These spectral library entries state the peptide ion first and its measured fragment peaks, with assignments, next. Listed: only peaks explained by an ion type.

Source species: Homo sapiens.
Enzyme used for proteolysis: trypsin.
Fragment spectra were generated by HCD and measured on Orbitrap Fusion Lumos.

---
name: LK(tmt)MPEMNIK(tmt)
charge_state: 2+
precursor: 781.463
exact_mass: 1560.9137
Mz: [227.10, 230.17, 376.28, 454.33, 471.35, 472.19, 489.36, 574.40, 602.39, 603.41, 724.92, 734.44, 772.45, 828.49, 863.50, 960.54, 1073.57, 1091.58]
height: [82, 1000, 479, 85, 447, 117, 120, 103, 422, 120, 176, 191, 104, 182, 73, 683, 259, 224]
assignment: ["internal-PE", "intact tag", "y1", "b2-NH3", "b2", "internal-PEMN", "y2", "a3", "b3", "y3", "y8^2", "y4", "p-H2O^2", "b5", "y5", "y6", "b7", "y7"]
Estimated confidence: secure, 99%

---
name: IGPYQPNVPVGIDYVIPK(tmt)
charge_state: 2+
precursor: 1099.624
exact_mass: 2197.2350
Mz: [136.08, 155.08, 169.13, 197.13, 212.10, 230.17, 233.13, 254.15, 261.12, 268.16, 292.13, 311.17, 318.14, 367.23, 376.28, 378.17, 389.18, 403.23, 431.23, 446.20, 473.33, 482.26, 507.29, 531.29, 542.26, 559.29, 586.41, 645.33, 665.40, 685.48, 699.35, 848.54, 963.57, 1133.67, 1329.79, 1330.80, 1639.95, 1640.96]
height: [46, 42, 31, 24, 155, 70, 148, 53, 68, 22, 20, 142, 79, 60, 97, 44, 158, 66, 16, 121, 1000, 98, 19, 36, 25, 37, 170, 64, 18, 39, 18, 91, 69, 44, 129, 132, 23, 28]
assignment: ["immonium Y", "internal-GP", "internal-VP-CO", "internal-VP", "internal-PN", "intact tag", "internal-PY-CO", "internal-PVG", "internal-PY", "b3", "internal-YQ", "internal-PNV", "internal-GPY", "internal-PVGI", "y1", "internal-DYV", "internal-PYQ", "a4", "b4", "internal-GPYQ", "y2", "internal-PVGID", "internal-PNVPV", "a5", "b5-NH3", "b5", "y3", "internal-PVGIDY", "y10^2", "y4", "internal-PYQPNV", "y5", "y6", "y8", "y10", "y10 isotope", "y13", "y13 isotope"]
Estimated confidence: secure, 99%

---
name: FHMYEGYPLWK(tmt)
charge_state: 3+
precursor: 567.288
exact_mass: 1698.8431
Mz: [110.07, 120.08, 136.08, 159.09, 183.15, 211.14, 230.17, 257.14, 267.12, 269.11, 273.17, 285.13, 295.11, 350.13, 376.28, 386.75, 416.18, 545.33, 551.24, 561.22, 562.36, 579.24, 675.44, 708.28, 737.31, 747.29, 765.30, 772.49, 900.37, 910.35, 928.36]
height: [56, 14, 281, 164, 216, 62, 92, 35, 17, 35, 100, 192, 14, 18, 422, 66, 179, 25, 20, 15, 1000, 38, 246, 45, 37, 25, 213, 131, 140, 19, 249]
assignment: ["immonium H", "immonium F", "immonium Y", "immonium W", "internal-PL-CO", "internal-PL", "intact tag", "a2", "internal-MY-CO", "internal-HM", "y2-NH3^2", "b2", "internal-MY", "internal-YEG", "y1", "y4^2", "b3", "y2-NH3", "a4", "internal-HMYE", "y2", "b4", "y3", "b5", "a6", "b6-H2O", "b6", "y4", "a7", "b7-H2O", "b7"]
Estimated confidence: secure, 99%